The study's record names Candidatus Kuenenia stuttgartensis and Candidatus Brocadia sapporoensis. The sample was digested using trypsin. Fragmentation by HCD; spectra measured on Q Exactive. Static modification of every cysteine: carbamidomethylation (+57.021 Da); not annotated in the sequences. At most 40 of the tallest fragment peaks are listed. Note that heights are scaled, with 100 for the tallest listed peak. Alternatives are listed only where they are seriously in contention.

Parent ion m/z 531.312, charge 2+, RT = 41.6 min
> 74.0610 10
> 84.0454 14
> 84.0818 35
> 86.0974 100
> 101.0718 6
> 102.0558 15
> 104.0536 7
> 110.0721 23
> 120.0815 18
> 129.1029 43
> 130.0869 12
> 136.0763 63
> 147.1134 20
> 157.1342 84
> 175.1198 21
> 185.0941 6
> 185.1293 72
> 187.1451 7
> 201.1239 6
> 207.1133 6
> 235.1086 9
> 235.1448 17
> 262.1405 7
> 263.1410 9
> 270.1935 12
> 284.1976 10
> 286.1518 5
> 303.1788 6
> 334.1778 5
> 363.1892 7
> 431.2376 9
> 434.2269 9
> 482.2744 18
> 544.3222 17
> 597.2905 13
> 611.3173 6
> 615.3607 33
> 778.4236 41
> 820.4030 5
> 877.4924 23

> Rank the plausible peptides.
{"AIVYALQQR": "99%"}

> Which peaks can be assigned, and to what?
175.1198 y1, 303.1788 y2, 431.2376 y3, 544.3222 y4, 615.3607 y5, 778.4236 y6, 877.4924 y7, 185.1293 b2, 284.1976 b3, 286.1518 y2-NH3, 157.1342 a2, 207.1133 internal-YA-CO, 235.1086 internal-YA, 235.1448 internal-VY-CO, 263.1410 internal-VY, 334.1778 internal-VYA, 84.0454 immonium Q-NH3, 86.0974 immonium L/I, 101.0718 immonium Q, 136.0763 immonium Y